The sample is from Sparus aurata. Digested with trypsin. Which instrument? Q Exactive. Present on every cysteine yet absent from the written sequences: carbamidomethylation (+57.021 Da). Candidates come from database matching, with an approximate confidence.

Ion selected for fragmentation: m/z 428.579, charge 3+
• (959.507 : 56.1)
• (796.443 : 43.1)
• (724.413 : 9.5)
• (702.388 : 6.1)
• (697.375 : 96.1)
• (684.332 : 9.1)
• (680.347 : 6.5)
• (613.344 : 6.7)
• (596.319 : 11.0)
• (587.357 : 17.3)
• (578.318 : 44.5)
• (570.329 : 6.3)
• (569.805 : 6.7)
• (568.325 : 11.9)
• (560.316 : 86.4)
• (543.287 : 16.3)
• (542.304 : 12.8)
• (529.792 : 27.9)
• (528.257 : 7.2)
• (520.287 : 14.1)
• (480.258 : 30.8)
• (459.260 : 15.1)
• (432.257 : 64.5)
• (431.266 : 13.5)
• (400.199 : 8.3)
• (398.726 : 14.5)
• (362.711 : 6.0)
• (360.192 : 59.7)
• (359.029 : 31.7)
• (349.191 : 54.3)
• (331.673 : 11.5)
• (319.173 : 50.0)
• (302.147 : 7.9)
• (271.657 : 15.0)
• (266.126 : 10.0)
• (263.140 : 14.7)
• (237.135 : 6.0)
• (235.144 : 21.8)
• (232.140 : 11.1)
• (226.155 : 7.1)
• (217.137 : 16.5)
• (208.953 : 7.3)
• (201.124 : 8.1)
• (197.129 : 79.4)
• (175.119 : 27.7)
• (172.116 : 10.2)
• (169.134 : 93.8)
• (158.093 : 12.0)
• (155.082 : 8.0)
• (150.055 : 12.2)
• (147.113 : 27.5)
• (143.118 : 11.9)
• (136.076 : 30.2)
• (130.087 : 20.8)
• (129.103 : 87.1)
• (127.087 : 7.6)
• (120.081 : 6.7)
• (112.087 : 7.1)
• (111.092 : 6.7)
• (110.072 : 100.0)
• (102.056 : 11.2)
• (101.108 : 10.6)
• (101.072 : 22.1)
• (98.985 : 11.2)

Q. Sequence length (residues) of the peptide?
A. Residue count: 11.

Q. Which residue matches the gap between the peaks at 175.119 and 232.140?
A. The gap comes to 57.021. The residue that fits is glycine (G), residue mass 57.021.

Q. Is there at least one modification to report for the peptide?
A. No, none.

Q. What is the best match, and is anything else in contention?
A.
1. KPVYVHQISGR (0.99)

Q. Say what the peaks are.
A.
110.07 → immonium H
697.38 → y(6)
169.13 → int. PV-CO
560.32 → y(5)
197.13 → int. PV
432.26 → y(4)
360.19 → int. PVY
959.51 → y(8)
349.19 → y(6)^2
319.17 → y(3)
578.32 → y(10)^2
796.44 → y(7)
480.26 → y(8)^2
136.08 → immonium Y
529.79 → y(9)^2
175.12 → y(1)
101.07 → immonium Q
235.14 → int. VY-CO
587.36 → b(5)
543.29 → y(5)-NH3
459.26 → int. PVYV
271.66 → y(5)-H2O^2
263.14 → int. VY
398.73 → y(7)^2
542.30 → y(5)-H2O
158.09 → y(1)-NH3
232.14 → y(2)
596.32 → int. PVYVH
101.11 → a(1)
266.13 → int. HQ
724.41 → b(6)
400.20 → int. YVH
201.12 → int. IS
302.15 → y(3)-NH3
528.26 → int. YVHQ
112.09 → immonium R-NH3
226.16 → b(2)
569.81 → y(10)-NH3^2
680.35 → y(6)-NH3
570.33 → b(5)-NH3
237.14 → int. VH
362.71 → b(6)^2

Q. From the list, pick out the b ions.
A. b2, b5 and b6.